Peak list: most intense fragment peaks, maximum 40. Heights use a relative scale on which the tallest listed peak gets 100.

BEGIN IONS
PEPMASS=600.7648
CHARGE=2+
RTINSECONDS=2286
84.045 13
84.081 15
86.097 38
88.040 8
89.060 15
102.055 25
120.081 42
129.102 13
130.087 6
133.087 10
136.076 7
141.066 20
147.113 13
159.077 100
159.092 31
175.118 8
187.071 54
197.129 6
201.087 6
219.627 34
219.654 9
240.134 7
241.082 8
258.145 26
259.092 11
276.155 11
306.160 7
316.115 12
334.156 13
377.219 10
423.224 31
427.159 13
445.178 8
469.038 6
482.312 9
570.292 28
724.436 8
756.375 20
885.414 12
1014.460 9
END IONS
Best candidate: DAEEWFFT(+27.99)K
Est. probability: 90%
Modifications: formylation on T8
Error: +1.3 ppm
Intensity explained: 71%
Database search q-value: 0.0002
Source protein: Keratin, type I cytoskeletal 14 (KRT14, P02533)
Taxon: Homo sapiens
Ion assignments:
mz,ion
84.045,immonium E-H2O
84.081,immonium K-NH3
88.040,a1
102.055,immonium E
120.081,immonium F
129.102,y1-H2O
130.087,y1-NH3
147.113,y1
159.077,a2
159.092,immonium W
187.071,b2
201.087,AE internal
241.082,EE-H2O internal
258.145,y2-H2O
259.092,EE internal
276.155,y2
306.160,WF-CO internal
316.115,b3
334.156,WF internal
423.224,y3
570.292,y4
756.375,y5
885.414,y6
1014.460,y7

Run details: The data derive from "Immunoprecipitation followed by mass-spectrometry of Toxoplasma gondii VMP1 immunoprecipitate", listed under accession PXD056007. In terms of species, the sample is from Toxoplasma gondii RH. The enzyme used for digestion was trypsin. Instrument = Q Exactive HF; fragmentation = HCD.